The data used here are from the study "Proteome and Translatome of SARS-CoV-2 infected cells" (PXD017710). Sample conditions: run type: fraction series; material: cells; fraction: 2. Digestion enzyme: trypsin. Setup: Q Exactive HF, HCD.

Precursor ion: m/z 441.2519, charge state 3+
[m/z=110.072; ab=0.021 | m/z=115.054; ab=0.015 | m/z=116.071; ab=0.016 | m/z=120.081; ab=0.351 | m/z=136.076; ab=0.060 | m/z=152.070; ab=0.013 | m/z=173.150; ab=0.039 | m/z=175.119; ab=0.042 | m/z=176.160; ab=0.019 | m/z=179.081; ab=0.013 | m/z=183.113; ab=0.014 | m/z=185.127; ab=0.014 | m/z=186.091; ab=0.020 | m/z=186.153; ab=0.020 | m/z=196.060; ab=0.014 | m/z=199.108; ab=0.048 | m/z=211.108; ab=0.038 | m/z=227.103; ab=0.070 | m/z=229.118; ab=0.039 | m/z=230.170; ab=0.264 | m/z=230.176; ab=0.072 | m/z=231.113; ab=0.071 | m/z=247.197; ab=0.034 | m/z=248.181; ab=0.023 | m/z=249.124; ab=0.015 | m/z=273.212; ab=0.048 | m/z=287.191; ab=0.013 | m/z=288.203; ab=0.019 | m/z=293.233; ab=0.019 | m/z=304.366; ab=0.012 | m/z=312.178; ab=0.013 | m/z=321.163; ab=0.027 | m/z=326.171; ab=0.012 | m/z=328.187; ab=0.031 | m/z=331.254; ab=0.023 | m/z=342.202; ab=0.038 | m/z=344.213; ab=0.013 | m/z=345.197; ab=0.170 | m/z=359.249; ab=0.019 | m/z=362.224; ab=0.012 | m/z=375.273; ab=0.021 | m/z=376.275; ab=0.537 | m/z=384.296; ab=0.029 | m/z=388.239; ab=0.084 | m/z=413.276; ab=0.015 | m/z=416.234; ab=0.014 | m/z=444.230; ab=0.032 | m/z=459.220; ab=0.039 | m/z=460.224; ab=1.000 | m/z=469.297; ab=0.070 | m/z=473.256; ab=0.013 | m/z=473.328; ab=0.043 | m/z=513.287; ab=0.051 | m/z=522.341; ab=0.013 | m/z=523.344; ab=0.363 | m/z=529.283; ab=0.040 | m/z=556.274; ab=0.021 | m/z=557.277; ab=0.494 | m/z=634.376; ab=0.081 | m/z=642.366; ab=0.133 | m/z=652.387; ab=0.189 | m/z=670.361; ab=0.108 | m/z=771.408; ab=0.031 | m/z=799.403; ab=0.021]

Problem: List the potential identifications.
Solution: (tmt)-DDPLEFK(tmt) - 0.99

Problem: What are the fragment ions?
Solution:
120.08  imm. F
230.17  tag ion
326.17  DPL internal
345.20  b1
359.25  y1-NH3
376.28  y1
460.22  b2
523.34  y2
529.28  a3
557.28  b3
634.38  y3-H2O
642.37  a4
652.39  y3
670.36  b4
771.41  a5
799.40  b5

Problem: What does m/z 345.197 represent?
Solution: The m/z 345.197 peak is b1, meaning the first residue (D), charge 1+.